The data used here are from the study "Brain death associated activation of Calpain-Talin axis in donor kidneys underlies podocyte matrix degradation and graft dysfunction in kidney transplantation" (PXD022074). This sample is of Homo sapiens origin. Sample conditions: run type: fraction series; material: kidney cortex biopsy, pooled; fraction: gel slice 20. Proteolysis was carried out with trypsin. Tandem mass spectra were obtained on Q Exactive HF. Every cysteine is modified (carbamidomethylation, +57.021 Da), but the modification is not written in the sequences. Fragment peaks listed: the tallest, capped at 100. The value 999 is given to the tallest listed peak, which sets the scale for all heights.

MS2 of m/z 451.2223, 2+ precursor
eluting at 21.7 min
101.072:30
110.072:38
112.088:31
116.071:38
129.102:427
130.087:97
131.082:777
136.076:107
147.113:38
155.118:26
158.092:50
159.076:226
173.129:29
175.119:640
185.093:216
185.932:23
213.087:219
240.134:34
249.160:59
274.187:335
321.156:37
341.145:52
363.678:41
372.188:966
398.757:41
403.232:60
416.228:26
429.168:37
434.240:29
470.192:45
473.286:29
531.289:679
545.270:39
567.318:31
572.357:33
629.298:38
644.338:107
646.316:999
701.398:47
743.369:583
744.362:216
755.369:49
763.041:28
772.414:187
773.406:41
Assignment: SAPDQEVR
Probability correct: 99%
Alternatives: nothing close
Matched intensity: 75%; Bond coverage: 6 of 7; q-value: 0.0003; Protein match: ADP-ribosylation factor-like protein 3 (ARL3, P36405); Position in protein: 12-19; Taxon: Homo sapiens; Order not fixed by the main ion series: S1-A2
Peak labels: 101.072 [Q immonium], 112.088 [R-NH3 immonium], 131.082 [a(2)], 158.092 [y(1)-NH3], 159.076 [b(2)], 175.119 [y(1)], 185.093 [int(PD-CO)], 213.087 [int(PD)], 274.187 [y(2)], 341.145 [int(PDQ)], 363.678 [y(6)-NH3^2], 372.188 [y(6)^2], 403.232 [y(3)], 531.289 [y(4)], 646.316 [y(5)], 743.369 [y(6)]